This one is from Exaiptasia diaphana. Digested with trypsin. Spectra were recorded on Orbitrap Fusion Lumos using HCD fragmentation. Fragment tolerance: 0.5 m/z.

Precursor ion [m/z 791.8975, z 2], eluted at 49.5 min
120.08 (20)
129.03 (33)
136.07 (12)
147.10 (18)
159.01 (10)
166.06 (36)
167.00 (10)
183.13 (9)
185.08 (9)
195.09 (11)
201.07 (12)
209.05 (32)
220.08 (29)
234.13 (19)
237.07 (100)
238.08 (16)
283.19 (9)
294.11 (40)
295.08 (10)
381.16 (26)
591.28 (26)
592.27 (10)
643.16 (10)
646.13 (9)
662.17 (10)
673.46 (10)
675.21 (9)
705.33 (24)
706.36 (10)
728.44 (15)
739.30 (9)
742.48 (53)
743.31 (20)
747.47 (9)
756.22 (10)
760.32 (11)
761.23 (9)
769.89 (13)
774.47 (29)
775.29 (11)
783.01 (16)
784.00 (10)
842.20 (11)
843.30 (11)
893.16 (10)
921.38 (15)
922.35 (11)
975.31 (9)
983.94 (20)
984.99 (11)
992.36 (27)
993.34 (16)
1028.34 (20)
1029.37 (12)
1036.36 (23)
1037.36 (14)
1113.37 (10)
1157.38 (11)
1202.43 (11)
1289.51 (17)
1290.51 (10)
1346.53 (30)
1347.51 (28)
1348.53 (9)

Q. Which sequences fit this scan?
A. VHGPGVDTDNPLFSK
Certainty: 99%
Also possible: none in contention

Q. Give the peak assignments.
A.
mz,ion
147.10,y1
234.13,y2
381.16,y3
591.28,y5
705.33,y6
921.38,y8
1036.36,y9
1289.51,y12
1346.53,y13
742.48,y14++
237.07,b2
294.11,b3
662.17,b7
992.36,b10
1202.43,b12
129.03,y1-H2O
975.31,b10-NH3
209.05,a2
783.01,precursor-H2O++
120.08,Imm-F
592.27,y5 iso1
706.36,y6 iso1
993.34,b10 iso1
1037.36,y9 iso1
1290.51,y12 iso1
1347.51,y13 iso1

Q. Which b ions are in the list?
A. b2, b3, b7, b10 and b12.

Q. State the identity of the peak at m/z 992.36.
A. The peak at m/z 992.36 is b10: the first 10 residues (VHGPGVDTDN), charge 1+.

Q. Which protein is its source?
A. Calponin-homology (CH) domain-containing protein (A0A913WYH0), residues 1539 to 1553; the same sequence is also encoded elsewhere (other genes: 1).